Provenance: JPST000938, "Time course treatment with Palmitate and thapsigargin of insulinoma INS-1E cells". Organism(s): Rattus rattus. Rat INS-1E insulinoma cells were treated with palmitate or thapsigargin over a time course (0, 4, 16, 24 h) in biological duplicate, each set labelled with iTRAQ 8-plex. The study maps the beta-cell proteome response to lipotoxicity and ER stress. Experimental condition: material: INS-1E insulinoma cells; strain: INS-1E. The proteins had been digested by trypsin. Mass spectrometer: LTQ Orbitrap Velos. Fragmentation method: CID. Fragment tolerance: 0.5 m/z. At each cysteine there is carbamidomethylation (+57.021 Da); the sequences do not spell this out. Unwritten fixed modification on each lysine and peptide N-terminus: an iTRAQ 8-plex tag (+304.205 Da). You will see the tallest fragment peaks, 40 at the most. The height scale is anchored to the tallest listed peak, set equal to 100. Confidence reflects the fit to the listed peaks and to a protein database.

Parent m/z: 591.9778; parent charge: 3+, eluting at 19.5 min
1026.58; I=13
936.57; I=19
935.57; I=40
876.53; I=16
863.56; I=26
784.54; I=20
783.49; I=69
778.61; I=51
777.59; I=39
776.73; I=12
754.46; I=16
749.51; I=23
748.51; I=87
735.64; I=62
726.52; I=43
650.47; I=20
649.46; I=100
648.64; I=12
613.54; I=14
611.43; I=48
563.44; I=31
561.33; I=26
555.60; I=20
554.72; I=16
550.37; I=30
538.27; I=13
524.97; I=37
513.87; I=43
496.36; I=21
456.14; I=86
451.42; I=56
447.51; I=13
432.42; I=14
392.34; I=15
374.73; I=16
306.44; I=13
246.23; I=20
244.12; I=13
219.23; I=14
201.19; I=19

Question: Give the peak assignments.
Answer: 451.42 (y1), 611.43 (y2), 306.44 (y2^2), 726.52 (y3), 783.49 (y4), 456.14 (y5^2), 1026.58 (y6), 513.87 (y6^2), 563.44 (y7^2), 648.64 (y9^2), 392.34 (b1), 550.37 (b3), 649.46 (b4), 748.51 (b5), 374.73 (b5^2), 863.56 (b6), 432.42 (b6^2), 496.36 (b7^2), 524.97 (b8^2), 447.51 (y5-H2O^2), 650.47 (b4 13C), 749.51 (b5 13C), 784.54 (y4 13C)

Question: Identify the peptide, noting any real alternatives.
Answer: SSAVVDQGDCK
Confidence: very strong, 99%

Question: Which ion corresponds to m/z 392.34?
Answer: m/z 392.34 is labelled b1, which refers to the first residue (S), charge 1+.

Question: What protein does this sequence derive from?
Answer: Pleckstrin homology domain interacting protein (Phip, F1M3B3, Rattus norvegicus), residues 1611 to 1621; the same sequence is also encoded elsewhere (other genes: 1).

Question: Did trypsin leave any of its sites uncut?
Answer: Count: 0.